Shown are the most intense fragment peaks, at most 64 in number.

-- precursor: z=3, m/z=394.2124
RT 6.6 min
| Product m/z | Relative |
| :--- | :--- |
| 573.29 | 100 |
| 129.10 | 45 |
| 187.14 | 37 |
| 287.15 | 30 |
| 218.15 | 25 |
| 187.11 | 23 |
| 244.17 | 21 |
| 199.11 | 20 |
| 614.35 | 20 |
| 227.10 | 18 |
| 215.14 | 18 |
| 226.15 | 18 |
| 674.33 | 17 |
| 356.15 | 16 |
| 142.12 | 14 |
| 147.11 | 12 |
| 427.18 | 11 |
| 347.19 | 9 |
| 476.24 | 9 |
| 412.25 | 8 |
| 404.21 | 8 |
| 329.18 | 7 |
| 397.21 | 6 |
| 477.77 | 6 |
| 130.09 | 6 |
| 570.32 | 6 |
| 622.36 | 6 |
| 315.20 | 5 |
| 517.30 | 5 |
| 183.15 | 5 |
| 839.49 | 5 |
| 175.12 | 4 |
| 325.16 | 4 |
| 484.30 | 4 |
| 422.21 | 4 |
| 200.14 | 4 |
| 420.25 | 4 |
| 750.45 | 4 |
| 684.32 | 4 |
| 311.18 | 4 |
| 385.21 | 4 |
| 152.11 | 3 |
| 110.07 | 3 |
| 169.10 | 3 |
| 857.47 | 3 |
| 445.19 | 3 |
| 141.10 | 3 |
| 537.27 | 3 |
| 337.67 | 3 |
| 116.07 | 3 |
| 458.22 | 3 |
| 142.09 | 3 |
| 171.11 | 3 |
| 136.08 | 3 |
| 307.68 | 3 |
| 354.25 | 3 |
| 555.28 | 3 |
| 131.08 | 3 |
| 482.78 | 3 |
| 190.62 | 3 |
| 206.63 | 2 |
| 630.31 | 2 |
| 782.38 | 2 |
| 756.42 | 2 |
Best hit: PEPTK(cm)SAPAPK
Confidence: 75%
Runners-up: none of these (confidence 25%)
Observed mass: 1179.615 Da
Peak identities: y1 (147.11); y2 (244.17); y3 (315.20); y4 (412.25); y4^2+ (206.63); y6 (570.32); y7 (756.42); y8 (857.47); y9^2+ (477.77); b2 (227.10); y1-18 (129.10); y1-17 (130.09); y2-18 (226.15); a2 (199.11)

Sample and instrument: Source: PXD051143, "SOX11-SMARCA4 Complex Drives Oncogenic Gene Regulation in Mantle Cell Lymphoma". The sample derives from Homo sapiens. Proteolysis was carried out with trypsin. Instrument and fragmentation method: Orbitrap Fusion Lumos, HCD.